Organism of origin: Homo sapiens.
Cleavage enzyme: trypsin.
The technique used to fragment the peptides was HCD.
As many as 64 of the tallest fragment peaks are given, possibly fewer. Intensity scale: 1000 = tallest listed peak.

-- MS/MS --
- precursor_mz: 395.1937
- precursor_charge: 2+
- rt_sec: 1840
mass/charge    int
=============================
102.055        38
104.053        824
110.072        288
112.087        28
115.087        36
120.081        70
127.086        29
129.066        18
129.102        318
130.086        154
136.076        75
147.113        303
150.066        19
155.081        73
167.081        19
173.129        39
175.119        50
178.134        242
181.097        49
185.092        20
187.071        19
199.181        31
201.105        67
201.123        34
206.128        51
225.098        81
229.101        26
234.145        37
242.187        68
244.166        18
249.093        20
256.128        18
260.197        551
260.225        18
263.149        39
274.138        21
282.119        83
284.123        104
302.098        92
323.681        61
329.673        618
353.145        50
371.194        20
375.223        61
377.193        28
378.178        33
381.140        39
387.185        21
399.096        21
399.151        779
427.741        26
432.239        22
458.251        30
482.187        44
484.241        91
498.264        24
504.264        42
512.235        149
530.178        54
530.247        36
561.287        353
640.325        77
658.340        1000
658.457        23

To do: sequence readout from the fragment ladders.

Charge 2+ and m/z 395.1937 put the neutral mass of the precursor at 788.373 Da.

The y-ion series, read from the C-terminus, with a start of 19.018 (water plus a proton):
y1 147.113: +128.095 = K
y2 260.197: +113.084 = L/I
y3 375.223: +115.026 = D
y4 504.264: +129.041 = E
y5 561.287: +57.023 = G
y6 658.340: +97.053 = P
Mass difference, last y ion to MH+: 131.04 = M

The matching sequence is MPGEDLK, which has a calculated mass of 788.374 Da. The mass differences alone cannot distinguish L from I.

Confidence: 99%
Annotation: imm. E (102.055), imm. M (104.053), internal-PG-28 (127.086), y1-18 (129.102), y1-17 (130.086), y1 (147.113), internal-PG (155.081), internal-GE (187.071), a2 (201.105), b2 (229.101), y2-18 (242.187), y2 (260.197), internal-PGE (284.123), internal-GED (302.098), y6(2+) (329.673), y3 (375.223), internal-PGED (399.151), y4 (504.264), internal-PGEDL (512.235), y5 (561.287), y6-18 (640.325), y6 (658.340)